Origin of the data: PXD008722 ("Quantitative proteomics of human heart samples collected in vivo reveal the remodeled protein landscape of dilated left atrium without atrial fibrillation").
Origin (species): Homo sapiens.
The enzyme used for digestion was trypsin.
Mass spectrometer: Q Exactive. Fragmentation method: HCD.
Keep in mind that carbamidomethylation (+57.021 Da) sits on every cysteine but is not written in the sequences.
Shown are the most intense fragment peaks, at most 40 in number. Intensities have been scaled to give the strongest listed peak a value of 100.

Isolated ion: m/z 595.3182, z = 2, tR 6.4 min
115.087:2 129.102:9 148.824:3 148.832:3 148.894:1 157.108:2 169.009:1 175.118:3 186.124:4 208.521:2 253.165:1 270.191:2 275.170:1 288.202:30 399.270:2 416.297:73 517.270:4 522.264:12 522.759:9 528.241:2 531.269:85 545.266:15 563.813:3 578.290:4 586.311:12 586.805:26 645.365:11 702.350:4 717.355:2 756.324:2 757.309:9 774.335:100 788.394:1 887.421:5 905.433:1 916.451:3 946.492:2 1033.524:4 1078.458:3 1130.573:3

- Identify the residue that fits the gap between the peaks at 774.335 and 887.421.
  Gap of 113.086 observed, consistent with residue mass 113.084 for leucine or isoleucine (L/I).

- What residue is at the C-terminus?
  Lysine, symbol K.

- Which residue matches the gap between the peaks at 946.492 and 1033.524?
  Between the peaks lies a gap of 87.032, matching serine (S), for which the residue mass is 87.032.

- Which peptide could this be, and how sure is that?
  RSVSDNDIRK, probability 0.99

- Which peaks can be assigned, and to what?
  129.102 = y1-H2O+ | 270.191 = internal-IR | 399.270 = y3-NH3+ | 416.297 = y3+ | 517.270 = y9++ | 522.264 = b9++ | 528.241 = b5-NH3+ | 545.266 = b5+ | 586.311 = precursor-H2O++ | 586.805 = precursor-NH3++ | 645.365 = y5+ | 756.324 = b7-H2O+ | 757.309 = b7-NH3+ | 774.335 = b7+ | 887.421 = b8+ | 946.492 = y8+ | 1033.524 = y9+

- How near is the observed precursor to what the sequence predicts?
  Using the theoretical m/z of 595.3178, one obtains an error of +0.6 ppm.

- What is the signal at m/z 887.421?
  Peak m/z 887.421 -> b8+: the first 8 residues (RSVSDNDI), charge 1+.

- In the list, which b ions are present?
  b5, b7, b8 and b9.